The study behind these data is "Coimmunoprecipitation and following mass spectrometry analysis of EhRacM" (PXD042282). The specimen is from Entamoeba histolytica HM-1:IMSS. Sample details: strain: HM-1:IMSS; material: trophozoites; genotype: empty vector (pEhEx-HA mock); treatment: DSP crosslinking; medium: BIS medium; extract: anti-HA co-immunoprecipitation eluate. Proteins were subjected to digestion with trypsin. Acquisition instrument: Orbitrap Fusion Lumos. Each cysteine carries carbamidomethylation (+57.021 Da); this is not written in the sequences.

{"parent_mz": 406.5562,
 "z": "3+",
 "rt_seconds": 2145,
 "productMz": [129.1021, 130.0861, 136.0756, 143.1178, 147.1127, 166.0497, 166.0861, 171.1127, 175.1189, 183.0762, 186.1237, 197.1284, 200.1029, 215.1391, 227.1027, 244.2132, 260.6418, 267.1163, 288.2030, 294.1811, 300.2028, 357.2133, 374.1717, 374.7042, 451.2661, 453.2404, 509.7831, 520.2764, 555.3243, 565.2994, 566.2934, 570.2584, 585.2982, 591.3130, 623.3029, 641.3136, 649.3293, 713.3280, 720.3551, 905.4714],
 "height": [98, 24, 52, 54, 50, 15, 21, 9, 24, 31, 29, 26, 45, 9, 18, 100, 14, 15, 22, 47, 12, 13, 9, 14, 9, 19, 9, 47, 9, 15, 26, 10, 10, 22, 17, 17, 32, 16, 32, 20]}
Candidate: AQIGKEAPEFK (prob. 0.99)
Modifications: none; Formula: C55H88N14O17; Calculated monoisotopic mass: 1216.6452 Da; Share of listed intensity explained: 45%; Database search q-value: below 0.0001; Measured neutral mass: 1216.647 Da; Order not fixed by the main ion series: A1-Q2, G4-K5, P8-E9
Peaks accounted for: 129.1021: y1-H2O, 130.0861: y1-NH3, 147.1127: y1, 183.0762: b2-NH3, 200.1029: b2, 260.6418: y4++, 294.1811: y2, 374.1717: int(PEF), 453.2404: y8++, 509.7831: y9++, 520.2764: y4, 565.2994: y10-NH3++, 591.3130: y5, 720.3551: y6, 905.4714: y8